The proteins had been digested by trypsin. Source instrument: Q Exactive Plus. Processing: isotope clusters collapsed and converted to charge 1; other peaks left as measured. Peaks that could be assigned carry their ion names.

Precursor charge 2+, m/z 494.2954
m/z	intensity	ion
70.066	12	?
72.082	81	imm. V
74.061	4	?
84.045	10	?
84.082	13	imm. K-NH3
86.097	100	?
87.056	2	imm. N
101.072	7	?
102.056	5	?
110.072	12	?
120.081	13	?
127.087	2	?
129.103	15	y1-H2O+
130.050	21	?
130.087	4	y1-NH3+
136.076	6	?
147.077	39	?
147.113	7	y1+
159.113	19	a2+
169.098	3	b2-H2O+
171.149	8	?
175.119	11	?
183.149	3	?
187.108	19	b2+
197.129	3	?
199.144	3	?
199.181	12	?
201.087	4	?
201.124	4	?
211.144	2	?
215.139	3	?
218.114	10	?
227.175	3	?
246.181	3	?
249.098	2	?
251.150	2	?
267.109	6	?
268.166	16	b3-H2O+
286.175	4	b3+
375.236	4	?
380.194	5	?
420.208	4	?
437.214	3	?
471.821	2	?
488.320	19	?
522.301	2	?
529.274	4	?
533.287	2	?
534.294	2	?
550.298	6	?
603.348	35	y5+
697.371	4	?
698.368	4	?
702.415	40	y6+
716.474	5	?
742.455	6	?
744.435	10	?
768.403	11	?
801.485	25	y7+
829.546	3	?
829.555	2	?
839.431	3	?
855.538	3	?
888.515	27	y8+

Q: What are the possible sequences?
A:
1) VSVVVNDKK, 99%

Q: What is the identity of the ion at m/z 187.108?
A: It is b2+ at m/z 187.108: the first 2 residues (VS), charge 1+.

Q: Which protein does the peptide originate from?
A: Outer membrane usher protein LpfC (DP202_03725, A0A330GPV6), residues 69 to 77.

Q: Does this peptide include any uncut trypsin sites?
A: Yes, 1: after K8.